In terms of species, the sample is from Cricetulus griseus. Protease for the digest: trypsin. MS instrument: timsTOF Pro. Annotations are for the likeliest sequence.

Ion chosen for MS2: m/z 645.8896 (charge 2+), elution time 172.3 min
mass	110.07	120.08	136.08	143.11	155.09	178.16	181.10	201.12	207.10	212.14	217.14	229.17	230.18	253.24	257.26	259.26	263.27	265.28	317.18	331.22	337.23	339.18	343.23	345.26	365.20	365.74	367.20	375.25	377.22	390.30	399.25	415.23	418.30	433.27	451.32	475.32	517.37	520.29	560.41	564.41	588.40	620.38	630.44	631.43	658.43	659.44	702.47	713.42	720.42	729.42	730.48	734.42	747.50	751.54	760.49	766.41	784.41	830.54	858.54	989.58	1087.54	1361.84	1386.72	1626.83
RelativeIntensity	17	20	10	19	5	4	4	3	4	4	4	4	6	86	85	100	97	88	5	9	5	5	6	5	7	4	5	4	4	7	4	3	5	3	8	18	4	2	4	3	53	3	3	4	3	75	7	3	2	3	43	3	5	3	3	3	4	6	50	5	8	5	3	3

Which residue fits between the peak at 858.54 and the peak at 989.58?
gap=131.04; residue=methionine (M); residue mass=131.04

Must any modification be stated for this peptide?
Reportable modification: yes; a TMTpro tag on the N-terminus.

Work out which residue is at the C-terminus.
Leucine or isoleucine, i.e. L/I.

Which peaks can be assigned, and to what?
390.30: a1
415.23: y4-H2O
418.30: b1
475.32: b2
560.41: a3
588.40: b3
659.44: b4
730.48: b5
830.54: a6
858.54: b6
989.58: b7

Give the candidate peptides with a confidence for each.
1) [+304.2071]-IGIAAQMLGL | 99%